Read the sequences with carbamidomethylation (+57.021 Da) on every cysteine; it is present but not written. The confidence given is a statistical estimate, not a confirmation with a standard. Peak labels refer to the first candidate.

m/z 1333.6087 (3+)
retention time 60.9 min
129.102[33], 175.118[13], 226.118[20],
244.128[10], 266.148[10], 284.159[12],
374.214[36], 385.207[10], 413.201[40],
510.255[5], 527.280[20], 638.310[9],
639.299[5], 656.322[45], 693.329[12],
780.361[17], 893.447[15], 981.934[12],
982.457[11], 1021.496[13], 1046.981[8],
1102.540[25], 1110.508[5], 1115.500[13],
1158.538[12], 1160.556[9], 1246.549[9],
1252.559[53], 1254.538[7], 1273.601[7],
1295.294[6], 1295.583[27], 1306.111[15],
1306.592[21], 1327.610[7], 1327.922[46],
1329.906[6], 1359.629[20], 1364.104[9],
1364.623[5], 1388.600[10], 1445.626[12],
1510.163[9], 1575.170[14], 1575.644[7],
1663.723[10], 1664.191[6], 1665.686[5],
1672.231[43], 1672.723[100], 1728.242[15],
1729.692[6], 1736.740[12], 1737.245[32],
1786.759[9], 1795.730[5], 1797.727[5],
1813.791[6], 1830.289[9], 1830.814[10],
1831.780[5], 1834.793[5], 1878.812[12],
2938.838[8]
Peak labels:
175.12 y1
226.12 b2-H2O
244.13 b2
266.15 int PSV-H2O
284.16 int PSV
374.21 y3
413.20 int PSVE
510.26 b5-NH3
527.28 b5
638.31 b6-H2O
639.30 b6-NH3
656.32 b6
693.33 y6
780.36 y7
893.45 y8
981.93 y18++
1021.50 y9
1102.54 y20++
1110.51 b10
1158.54 y10
1252.56 y33+++
1273.60 b11
1306.11 y23++
1327.61 prec-H2O+++
1327.92 prec-NH3+++
1359.63 y12
1364.10 b24++
1388.60 b12
1663.72 b14-NH3
1672.23 y29++
1672.72 y29++ iso1
1728.24 y30-NH3++
1736.74 y30++
1737.25 y30++ iso1
1795.73 b15
Proposed sequence: DKPSVEPVEEYDYEDLKESSNSVSNHQLSGFDQAR
Probability correct: 90%
Mods: none
Elemental formula: C170H256N46O66
Theoretical neutral mass: 3997.8090 Da
Precursor mass error: -1.2 ppm
Explained intensity: 71%
Backbone bonds with an ion: 17 of 34
Protein: HBS1-like protein (HBS1L, Q9Y450)
Neutral mass: 3997.804 Da

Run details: Sample from Homo sapiens. Conditions of this sample: extract: whole proteome; method: triplex SILAC (light/medium/heavy), basic reversed-phase fractionation, Q Exactive; silac mix: light lenalidomide 1 uM, medium lenalidomide 10 uM, heavy DMSO; fraction: 18. The sample was digested using trypsin. Peptide fragmentation: HCD.